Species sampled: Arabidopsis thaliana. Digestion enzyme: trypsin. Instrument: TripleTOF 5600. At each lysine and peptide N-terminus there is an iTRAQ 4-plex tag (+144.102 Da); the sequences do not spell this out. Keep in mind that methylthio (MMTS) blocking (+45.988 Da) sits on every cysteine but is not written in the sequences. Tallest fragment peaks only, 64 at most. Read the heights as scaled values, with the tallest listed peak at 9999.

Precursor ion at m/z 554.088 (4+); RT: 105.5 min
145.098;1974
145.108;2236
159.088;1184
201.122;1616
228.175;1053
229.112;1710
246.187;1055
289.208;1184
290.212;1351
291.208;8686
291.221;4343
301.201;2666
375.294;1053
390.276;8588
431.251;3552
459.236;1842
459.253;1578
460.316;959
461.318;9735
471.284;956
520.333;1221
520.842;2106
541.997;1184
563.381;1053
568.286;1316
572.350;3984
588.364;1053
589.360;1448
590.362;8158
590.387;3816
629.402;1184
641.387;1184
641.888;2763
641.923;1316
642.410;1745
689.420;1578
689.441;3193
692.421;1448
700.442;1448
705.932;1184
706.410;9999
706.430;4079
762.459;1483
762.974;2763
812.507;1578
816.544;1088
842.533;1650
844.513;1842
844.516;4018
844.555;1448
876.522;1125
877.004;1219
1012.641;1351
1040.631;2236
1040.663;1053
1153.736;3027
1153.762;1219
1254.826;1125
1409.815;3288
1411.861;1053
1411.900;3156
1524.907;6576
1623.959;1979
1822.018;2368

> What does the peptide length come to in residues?
16 residues long.

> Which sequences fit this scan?
AGWLKPVLEEIVEAVK
Probability correct: 99%
Could also be: none

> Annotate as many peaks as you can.
b10 2+ at 706.410 | y3 at 461.318 | y2 at 390.276 | y4 at 590.362 | b11 at 1524.907 | b5 at 844.516 | y4-H2O at 572.350 | a3 at 431.251 | y5 at 689.441 | b8 at 1153.736 | b9 2+ at 641.888 | cleaved tag at 145.108 | b12 at 1623.959 | b3 at 459.253 | y12-H2O 2+ at 812.507 | b13 2+ at 877.004 | b7 at 1040.663

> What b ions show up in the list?
b3, b5, b7, b8, b9, b10, b11, b12 and b13.